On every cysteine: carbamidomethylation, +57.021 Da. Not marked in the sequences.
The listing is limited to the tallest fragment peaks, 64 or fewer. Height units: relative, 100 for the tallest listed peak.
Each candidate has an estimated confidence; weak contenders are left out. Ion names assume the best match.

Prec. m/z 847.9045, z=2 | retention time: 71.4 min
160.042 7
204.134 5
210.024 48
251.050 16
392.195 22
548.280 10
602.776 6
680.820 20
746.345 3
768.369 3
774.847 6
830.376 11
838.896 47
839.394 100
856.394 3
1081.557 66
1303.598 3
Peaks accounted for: 204.134 -> y2; 392.195 -> y4; 548.280 -> y6; 768.369 -> y8; 839.394 -> y9; 856.394 -> b7; 602.776 -> b11(2+); 1303.598 -> b12; 680.820 -> b13(2+); 746.345 -> b14(2+); 774.847 -> b15(2+); 838.896 -> p-18(2+)
Top candidate: QRGTEFHAGYGVGMGK, secure, 99%
Modified residues: none
Elemental formula: C73H111N23O22S
Monoisotopic mass: 1693.7995 Da
Mass error: -3.0 ppm
Bonds covered: 8 of 15
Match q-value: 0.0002
Protein: Large ribosomal subunit protein bL27 (rpmA, Q88Q09)
Species: Pseudomonas putida
Residues whose order the peaks leave open: Q1-H7, G9-Y10

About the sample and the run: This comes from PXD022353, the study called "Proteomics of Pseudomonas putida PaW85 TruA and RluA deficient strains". The sample was prepared from Pseudomonas putida KT2440. Protease: trypsin. Measurements were performed with LTQ Orbitrap XL as the instrument.